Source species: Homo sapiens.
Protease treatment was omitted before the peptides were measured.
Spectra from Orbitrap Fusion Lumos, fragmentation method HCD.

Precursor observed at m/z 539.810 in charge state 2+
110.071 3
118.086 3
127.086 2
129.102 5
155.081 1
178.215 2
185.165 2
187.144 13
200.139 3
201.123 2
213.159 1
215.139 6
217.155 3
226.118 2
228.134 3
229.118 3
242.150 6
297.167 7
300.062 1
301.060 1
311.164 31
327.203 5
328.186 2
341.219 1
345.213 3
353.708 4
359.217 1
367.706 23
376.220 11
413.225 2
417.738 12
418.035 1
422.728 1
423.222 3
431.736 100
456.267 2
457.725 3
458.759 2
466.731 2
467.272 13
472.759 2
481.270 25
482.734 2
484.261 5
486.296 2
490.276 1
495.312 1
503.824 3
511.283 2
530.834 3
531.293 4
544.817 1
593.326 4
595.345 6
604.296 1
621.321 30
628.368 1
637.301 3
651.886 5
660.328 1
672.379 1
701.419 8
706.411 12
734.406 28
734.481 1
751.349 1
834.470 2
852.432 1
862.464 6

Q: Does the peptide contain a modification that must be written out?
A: Negative.

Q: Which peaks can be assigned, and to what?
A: 118.086: y_1 +V, 217.155: y_2 +V, 345.213: y_3 +Q, 413.225: b_3 +RQQ, 484.261: b_4 +A, 621.321: b_5 +H, 311.164: b_5++, 734.406: b_6 +I, 367.706: b_6++, 862.464: b_7 +Q, 431.736: b_7++, 481.270: b_8++ +V, 327.203: y_3-H2O, 328.186: y_3-NH3, 604.296: b_5-NH3, 422.728: b_7-H2O++, 423.222: b_7-NH3++, 472.759: b_8-NH3++, 456.267: a_4, 593.326: a_5, 706.411: a_6, 834.470: a_7, 531.293: p-NH3++, 200.139: int. QV-CO, 228.134: int. QV, 242.150: int. IQ, 341.219: int. IQV, 110.071: imm H

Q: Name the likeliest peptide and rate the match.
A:
* RQQAHIQVV, very high

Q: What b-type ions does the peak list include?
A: b3, b4, b5, b6, b7 and b8.